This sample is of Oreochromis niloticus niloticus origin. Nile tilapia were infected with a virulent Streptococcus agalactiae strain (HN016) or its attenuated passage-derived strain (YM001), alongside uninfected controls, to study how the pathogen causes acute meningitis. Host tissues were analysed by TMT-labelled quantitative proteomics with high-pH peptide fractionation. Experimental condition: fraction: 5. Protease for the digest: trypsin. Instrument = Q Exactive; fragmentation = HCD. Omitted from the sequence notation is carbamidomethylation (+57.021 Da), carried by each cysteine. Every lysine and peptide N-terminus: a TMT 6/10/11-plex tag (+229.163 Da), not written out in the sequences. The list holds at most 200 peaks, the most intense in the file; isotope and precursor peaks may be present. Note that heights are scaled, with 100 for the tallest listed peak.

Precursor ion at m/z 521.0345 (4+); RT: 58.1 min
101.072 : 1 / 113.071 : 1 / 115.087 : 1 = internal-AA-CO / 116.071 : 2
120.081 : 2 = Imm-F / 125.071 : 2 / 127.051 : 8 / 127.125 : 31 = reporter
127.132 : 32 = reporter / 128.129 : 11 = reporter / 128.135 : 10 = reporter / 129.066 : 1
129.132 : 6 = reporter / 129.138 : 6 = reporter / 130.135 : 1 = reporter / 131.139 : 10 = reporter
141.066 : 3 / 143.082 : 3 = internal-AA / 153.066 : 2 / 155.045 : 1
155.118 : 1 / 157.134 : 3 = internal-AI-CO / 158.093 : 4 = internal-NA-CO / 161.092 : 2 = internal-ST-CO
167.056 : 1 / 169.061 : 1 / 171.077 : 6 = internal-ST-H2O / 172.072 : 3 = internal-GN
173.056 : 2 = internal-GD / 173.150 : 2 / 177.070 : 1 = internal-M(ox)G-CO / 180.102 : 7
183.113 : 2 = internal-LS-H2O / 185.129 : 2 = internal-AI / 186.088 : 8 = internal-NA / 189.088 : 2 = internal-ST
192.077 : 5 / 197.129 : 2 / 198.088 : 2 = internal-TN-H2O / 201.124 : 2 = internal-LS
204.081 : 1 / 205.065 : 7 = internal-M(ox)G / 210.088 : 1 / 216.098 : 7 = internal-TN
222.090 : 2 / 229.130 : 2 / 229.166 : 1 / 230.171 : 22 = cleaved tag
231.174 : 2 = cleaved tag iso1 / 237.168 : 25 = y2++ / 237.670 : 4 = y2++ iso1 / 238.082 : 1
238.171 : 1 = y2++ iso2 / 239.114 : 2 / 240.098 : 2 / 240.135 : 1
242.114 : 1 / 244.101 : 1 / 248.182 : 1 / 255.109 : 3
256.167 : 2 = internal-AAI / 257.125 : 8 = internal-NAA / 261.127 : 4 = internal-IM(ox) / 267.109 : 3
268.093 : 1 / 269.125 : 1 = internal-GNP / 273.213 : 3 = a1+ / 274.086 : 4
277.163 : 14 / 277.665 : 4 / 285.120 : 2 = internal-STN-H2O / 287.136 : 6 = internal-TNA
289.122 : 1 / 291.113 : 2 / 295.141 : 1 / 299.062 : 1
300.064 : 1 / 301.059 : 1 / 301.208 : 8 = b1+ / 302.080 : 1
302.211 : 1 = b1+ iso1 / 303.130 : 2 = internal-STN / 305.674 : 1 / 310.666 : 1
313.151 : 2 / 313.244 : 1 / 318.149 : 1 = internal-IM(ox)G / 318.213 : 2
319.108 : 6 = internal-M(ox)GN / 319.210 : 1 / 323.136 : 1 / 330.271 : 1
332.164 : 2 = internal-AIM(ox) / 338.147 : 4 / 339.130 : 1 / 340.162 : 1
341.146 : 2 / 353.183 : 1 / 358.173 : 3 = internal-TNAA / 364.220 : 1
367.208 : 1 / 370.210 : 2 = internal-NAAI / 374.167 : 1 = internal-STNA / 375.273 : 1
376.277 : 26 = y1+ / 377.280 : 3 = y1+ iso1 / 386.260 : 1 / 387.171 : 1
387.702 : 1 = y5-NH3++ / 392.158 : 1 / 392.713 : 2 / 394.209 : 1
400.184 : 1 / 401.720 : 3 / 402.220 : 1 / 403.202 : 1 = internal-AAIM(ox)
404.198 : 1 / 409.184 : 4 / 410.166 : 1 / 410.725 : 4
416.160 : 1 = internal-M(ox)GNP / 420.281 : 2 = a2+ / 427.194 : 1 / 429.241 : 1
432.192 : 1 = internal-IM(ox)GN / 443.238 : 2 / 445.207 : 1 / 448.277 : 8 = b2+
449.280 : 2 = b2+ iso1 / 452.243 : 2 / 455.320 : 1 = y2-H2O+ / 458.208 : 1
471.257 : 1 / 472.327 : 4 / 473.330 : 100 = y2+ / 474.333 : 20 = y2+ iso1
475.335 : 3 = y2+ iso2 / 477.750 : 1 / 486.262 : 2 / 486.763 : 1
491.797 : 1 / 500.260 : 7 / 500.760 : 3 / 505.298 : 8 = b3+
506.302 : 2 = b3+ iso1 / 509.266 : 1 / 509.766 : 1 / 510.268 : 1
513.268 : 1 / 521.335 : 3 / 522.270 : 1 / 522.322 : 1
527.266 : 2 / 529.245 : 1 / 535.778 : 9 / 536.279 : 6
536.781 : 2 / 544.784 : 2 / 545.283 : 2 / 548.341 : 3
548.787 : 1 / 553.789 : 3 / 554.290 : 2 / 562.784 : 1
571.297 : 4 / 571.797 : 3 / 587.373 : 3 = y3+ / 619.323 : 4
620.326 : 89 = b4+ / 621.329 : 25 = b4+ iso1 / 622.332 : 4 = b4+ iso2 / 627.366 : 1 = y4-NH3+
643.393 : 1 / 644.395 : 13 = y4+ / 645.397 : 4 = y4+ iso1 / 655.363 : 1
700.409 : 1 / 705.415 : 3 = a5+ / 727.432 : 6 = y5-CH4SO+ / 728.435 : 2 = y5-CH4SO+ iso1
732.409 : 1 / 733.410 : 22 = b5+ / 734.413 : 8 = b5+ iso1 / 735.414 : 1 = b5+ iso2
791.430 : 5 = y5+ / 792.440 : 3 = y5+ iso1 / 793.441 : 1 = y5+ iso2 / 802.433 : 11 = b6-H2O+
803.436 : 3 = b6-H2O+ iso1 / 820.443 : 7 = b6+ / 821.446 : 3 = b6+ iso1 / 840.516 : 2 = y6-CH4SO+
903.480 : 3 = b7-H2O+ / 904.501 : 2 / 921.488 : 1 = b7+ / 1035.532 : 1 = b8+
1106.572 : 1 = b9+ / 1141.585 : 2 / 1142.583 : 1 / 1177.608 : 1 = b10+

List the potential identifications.
AFGDLSTNAAIM(ox)GNPK
Assignment confidence: 99%
Alternative assignments: n/a